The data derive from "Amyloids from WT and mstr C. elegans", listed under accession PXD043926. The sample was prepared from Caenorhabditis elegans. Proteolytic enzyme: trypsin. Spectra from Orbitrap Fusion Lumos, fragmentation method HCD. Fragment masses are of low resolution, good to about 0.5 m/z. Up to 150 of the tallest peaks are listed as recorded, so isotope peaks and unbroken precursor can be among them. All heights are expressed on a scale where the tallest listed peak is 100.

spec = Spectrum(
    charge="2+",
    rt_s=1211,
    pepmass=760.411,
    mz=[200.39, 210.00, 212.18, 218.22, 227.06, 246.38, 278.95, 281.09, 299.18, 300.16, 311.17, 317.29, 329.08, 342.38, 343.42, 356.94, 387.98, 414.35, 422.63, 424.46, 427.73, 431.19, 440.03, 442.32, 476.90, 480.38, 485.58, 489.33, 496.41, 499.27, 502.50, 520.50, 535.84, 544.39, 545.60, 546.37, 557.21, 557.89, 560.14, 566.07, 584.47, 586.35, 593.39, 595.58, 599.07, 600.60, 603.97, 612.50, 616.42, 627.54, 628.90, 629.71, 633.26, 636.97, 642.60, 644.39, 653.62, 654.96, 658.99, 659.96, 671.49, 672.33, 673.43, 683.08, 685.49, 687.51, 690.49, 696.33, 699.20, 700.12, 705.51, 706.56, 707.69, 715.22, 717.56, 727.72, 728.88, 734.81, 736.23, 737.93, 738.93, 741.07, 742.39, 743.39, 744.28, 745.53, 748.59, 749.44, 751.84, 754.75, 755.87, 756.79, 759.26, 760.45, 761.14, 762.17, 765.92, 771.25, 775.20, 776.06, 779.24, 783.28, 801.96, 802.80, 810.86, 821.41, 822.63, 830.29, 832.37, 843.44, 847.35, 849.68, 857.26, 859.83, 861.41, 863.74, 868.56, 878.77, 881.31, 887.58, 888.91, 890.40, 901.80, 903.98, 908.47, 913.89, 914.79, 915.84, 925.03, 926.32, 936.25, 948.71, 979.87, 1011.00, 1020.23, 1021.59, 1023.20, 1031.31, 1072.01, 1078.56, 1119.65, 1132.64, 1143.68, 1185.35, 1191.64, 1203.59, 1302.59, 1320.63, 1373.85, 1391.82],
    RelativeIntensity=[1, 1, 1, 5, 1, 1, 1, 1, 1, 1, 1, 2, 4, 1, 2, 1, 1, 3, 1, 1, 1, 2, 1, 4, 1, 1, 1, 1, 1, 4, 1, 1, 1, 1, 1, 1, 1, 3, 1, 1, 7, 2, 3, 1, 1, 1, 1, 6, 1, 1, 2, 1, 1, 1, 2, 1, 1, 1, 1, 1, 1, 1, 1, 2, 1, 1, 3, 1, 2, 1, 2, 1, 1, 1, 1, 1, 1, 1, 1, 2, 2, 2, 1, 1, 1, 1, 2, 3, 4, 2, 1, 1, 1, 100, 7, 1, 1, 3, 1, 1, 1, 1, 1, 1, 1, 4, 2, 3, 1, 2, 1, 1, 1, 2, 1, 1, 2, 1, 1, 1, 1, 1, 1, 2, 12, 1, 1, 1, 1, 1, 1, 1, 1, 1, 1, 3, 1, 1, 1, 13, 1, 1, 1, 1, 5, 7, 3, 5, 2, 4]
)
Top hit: KAEIGISMGSGTAVAK
Match confidence: 99%
Alternative assignments: -
Modifications: none
Theoretical neutral mass: 1518.8076 Da
Intensity explained: 33%
Bonds covered: 15 of 15
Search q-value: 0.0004
Residues whose order the peaks leave open: none
Peak labels:
1078.56 y12
908.47 y10
584.47 a6
1203.59 b13
612.50 b6
1191.64 y13
1320.63 y14
218.22 y2
442.32 b4
329.08 b3
821.41 y9
751.84 precursor-H2O++
1391.82 y15
499.27 b5
1302.59 b14
1021.59 y11
690.49 y8
414.35 a4
830.29 b8
317.29 y3
1373.85 b15
887.58 b9
633.26 y7
546.37 y6
616.42 y7-NH3
311.17 b3-H2O
672.33 y8-H2O
696.33 y15++
1132.64 b12
300.16 y3-NH3
489.33 y5
299.18 y3-H2O
671.49 a7
890.40 y10-H2O